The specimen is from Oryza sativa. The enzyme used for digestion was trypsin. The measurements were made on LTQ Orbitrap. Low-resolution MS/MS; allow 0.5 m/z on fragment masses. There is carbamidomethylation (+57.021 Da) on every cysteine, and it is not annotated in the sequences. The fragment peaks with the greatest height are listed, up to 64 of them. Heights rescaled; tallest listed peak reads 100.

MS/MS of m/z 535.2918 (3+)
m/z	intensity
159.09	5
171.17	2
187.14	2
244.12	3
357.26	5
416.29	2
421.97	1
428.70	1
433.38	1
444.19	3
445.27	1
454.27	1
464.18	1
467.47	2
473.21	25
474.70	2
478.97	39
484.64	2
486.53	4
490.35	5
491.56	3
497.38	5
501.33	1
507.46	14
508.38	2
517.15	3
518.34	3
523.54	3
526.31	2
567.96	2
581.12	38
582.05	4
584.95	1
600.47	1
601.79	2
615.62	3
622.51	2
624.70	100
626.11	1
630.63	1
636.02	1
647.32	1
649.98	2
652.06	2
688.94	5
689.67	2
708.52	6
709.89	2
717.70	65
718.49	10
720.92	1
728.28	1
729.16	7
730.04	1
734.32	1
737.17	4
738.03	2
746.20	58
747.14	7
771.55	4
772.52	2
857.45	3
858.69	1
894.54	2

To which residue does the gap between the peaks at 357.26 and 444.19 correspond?
The observed gap, 86.93, agrees with the residue mass of serine (S), 87.03.

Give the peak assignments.
y4 518.34; y7 +PIE 857.45; y8 2+ +R 507.46; y9 2+ +F 581.12; y10 2+ +S 624.70; y11 2+ +W 717.70; y12 2+ +G 746.20; b3 +LGW 357.26; b4 +S 444.19; y11 3+ or b8 2+ 478.97; imm. W 159.09

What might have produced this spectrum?
LGWSFRPIEETLR, probability 99%